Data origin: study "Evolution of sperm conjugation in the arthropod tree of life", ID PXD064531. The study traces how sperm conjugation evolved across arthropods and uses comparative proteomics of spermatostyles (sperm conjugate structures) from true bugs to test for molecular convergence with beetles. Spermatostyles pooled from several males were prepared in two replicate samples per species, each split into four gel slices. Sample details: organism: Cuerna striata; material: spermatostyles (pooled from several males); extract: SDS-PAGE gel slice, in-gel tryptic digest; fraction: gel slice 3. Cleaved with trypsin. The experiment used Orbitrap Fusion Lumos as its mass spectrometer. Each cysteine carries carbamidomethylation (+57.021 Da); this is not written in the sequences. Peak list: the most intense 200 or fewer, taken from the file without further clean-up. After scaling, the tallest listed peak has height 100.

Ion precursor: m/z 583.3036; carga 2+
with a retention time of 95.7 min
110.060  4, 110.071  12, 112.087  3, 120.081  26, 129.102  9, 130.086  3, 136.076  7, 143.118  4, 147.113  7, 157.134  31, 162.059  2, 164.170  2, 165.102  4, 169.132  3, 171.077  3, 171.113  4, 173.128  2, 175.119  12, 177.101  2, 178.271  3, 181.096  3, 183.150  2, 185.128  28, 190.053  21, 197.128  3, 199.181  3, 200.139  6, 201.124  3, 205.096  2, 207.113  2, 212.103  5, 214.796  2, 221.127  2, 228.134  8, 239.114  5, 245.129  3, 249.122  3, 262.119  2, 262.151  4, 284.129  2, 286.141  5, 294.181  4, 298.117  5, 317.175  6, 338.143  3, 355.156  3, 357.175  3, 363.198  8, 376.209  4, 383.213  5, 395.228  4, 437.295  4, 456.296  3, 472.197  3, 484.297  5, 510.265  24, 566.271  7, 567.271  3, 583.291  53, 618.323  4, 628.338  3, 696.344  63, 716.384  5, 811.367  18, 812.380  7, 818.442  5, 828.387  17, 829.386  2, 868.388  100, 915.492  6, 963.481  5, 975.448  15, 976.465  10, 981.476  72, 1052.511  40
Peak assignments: imm. R-NH3 (112.09); imm. F (120.08); internal-LG-CO (143.12); a2 (157.13); internal-LG (171.11); y1 (175.12); b2 (185.13); internal-FT-CO (221.13); internal-FT (249.12); y2 (262.15); internal-LGD (286.14); internal-ALGD (357.18); y3 (363.20); y4 (510.27); y5 (696.34); y6 (811.37); y7 (868.39); y8 (981.48); y9 (1052.51)
Sequence: LALGDWFTSR (0.99)
Elemental formula: C54H80N14O15; Intensity explained: 58%; Bond coverage: 9 of 9; Observed mass: 1164.593 Da